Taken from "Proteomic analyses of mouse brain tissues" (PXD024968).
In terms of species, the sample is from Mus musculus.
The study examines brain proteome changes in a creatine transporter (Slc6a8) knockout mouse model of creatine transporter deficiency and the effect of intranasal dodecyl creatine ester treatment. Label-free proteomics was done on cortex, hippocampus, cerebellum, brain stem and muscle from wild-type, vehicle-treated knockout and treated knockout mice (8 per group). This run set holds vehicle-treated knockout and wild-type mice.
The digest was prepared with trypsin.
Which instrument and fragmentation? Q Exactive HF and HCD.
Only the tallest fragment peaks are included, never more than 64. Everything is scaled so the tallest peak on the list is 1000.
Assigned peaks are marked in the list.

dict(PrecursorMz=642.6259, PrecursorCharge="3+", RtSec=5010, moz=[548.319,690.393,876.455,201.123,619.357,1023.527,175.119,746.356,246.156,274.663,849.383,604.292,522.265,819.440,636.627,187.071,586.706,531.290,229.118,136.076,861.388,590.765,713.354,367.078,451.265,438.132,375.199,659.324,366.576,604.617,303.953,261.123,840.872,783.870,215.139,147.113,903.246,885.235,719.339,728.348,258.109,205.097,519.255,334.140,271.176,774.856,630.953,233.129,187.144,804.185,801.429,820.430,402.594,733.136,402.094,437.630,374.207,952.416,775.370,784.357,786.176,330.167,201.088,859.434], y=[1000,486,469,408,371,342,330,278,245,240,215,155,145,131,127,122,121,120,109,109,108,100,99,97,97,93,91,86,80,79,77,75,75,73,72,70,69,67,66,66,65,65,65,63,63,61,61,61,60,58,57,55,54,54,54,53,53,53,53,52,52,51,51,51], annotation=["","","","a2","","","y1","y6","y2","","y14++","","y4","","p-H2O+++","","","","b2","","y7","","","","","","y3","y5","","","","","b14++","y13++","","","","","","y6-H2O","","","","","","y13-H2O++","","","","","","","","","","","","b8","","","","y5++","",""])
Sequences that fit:
1. DLMELQALIDSHFEAR and a calcium ion in place of two protons (+37.947 Da), position not fixed by the fragments | 0.90
Neutral mass: 1924.856 Da